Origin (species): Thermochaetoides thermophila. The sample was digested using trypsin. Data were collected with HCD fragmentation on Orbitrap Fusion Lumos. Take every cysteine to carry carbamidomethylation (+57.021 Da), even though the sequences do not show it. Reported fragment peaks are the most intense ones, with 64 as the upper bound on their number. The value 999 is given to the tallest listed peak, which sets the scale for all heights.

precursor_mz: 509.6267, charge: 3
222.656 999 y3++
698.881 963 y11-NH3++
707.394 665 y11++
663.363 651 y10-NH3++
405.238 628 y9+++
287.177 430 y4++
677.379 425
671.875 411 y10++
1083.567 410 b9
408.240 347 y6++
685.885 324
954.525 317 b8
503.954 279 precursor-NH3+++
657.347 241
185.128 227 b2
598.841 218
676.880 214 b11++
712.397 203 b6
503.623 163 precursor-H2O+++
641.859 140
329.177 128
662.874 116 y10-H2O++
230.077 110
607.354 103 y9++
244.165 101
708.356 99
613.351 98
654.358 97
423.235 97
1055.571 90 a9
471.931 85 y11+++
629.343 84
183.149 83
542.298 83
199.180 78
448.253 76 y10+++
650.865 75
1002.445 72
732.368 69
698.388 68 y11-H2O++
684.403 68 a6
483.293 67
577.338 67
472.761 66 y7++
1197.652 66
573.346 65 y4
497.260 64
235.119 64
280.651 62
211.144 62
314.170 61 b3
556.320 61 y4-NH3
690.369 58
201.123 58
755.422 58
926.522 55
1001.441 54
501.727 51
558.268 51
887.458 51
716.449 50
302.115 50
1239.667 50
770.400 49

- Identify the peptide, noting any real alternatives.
  LAELRELEELRR
Reliability: firm, 99%
Probably co-isolated: TVKTDYPLIDNDPHFTR, 4+, precursor 508.76. Ions: 201.123: b2, 423.235: y3, 657.347: y5, 708.356: b6, 1001.441: y8